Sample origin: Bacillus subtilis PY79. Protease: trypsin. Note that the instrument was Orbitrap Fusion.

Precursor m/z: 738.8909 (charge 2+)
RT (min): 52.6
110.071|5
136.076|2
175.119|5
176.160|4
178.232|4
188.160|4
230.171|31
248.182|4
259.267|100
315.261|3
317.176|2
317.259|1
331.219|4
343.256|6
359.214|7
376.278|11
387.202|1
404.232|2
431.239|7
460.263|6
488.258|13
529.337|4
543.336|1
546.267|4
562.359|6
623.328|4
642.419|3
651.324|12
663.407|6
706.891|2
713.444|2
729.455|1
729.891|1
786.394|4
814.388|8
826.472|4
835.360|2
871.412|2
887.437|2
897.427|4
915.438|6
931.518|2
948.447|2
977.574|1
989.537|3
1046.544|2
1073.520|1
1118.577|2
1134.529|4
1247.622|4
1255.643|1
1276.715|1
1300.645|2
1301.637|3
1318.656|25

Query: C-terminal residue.
Lysine, written K.

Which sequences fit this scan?
[TMT6plex]-EEYYTWK[TMT6plex]
Confidence: near certain

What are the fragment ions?
m/z 136.076: immonium Y
m/z 230.171: cleaved tag
m/z 331.219: a1
m/z 359.214: b1
m/z 376.278: y1
m/z 460.263: a2
m/z 488.258: b2
m/z 562.359: y2
m/z 623.328: a3
m/z 651.324: b3
m/z 663.407: y3
m/z 729.891: parent-H2O²⁺
m/z 786.394: a4
m/z 814.388: b4
m/z 826.472: y4
m/z 887.437: a5
m/z 897.427: b5-H2O
m/z 915.438: b5
m/z 989.537: y5
m/z 1118.577: y6

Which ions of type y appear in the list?
y1, y2, y3, y4, y5 and y6.